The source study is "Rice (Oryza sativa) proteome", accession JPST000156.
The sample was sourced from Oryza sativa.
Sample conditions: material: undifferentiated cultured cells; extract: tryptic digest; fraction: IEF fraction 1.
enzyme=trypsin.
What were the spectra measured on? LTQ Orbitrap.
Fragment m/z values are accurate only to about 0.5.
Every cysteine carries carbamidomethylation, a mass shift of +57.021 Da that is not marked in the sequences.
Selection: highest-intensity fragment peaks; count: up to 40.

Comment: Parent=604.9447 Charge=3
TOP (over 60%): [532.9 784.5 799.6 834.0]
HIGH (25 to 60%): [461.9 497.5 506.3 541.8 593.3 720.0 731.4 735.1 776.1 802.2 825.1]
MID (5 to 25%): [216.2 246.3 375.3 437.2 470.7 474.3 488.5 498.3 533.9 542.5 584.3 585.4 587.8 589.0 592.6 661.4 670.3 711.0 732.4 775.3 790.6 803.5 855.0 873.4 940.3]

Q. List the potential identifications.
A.
1. NTESHQGGEAAEQVEVK (secure, 99%)

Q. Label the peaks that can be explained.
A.
799.6: y15^2
834.0: b16^2
532.9: b11-18^2
784.5: b15^2
497.5: b10-18^2
731.4: y6
802.2: y7
541.8: b11^2
506.3: b10^2
735.1: y14^2
720.0: b14^2
584.3: y5-18
711.0: b14-18^2
246.3: y2
670.3: b13^2
375.3: y3
873.4: y8
775.3: b15-18^2
474.3: y4
790.6: y15-18^2
940.3: b9
470.7: b9^2
732.4: y6 iso1
661.4: b13-18^2
437.2: y8^2
216.2: b2
585.4: y5-18 iso1

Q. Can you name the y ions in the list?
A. y2, y3, y4, y6, y7, y8, y14 and y15.